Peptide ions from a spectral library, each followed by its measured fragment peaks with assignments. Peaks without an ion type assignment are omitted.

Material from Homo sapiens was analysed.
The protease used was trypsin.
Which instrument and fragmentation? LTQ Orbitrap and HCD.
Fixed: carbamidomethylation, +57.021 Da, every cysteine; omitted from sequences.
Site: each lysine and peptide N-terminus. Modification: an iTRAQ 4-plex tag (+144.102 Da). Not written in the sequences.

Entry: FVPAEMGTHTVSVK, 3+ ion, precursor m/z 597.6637
110.071 / 27% (immonium H)
120.081 / 20% (immonium F)
141.102 / 13% (int. PA-28)
169.097 / 13% (int. PA)
239.114 / 7% (int. TH)
291.217 / 100% (y1)
292.180 / 13% (b1)
298.140 / 7% (int. PAE)
390.286 / 33% (y2)
391.247 / 13% (b2)
398.745 / 20% (y6-18^2)
477.318 / 86% (y3)
576.386 / 51% (y4)
591.993 / 21% (parent-17^3)
677.434 / 42% (y5)
688.377 / 20% (b5)
691.866 / 8% (y12-18^2)
692.367 / 19% (y12-17^2)
700.870 / 16% (y12^2)
Posterior probability: 99%

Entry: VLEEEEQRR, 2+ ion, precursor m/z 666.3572
112.086 / 17% (immonium R-17)
158.092 / 22% (y1-17)
175.119 / 54% (y1)
244.180 / 11% (b1)
423.705 / 19% (y6^2)
442.251 / 14% (y3-17)
459.279 / 27% (y3)
486.307 / 49% (b3)
615.351 / 33% (b4)
657.349 / 25% (parent-18^2)
657.844 / 100% (parent-17^2)
717.358 / 13% (y5)
744.392 / 23% (b5)
Posterior probability: 99%